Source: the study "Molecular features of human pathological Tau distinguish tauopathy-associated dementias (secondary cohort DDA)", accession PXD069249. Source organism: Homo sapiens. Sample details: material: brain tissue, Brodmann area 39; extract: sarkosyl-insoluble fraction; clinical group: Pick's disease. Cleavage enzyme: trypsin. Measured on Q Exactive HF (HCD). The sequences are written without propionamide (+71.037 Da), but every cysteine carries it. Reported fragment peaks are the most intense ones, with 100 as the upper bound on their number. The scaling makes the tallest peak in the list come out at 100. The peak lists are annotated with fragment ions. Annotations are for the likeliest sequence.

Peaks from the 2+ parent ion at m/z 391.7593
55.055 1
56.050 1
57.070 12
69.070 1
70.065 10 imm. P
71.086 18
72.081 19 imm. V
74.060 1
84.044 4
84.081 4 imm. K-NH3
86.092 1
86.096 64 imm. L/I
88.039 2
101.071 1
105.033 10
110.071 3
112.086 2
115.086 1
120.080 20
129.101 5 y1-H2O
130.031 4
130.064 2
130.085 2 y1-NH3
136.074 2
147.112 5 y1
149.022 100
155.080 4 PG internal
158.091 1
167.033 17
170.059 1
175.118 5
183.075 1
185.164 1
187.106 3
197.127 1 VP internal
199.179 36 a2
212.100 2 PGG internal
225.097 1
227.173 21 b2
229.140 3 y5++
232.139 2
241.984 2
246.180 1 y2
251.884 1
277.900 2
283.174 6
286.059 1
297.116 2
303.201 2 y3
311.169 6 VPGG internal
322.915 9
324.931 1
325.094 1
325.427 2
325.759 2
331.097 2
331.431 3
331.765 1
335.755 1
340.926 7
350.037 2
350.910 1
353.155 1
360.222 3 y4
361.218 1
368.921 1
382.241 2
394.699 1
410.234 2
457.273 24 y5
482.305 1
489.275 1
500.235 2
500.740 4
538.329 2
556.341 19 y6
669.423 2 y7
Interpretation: LIVPGGVK
Probability correct: 99%
Lower-ranked matches: none close
Error: -2.7 ppm | Intensity explained: 45% | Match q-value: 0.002 | Observed mass: 781.504 Da | Specificity: one end was not made by the enzyme | Order taken from the database: none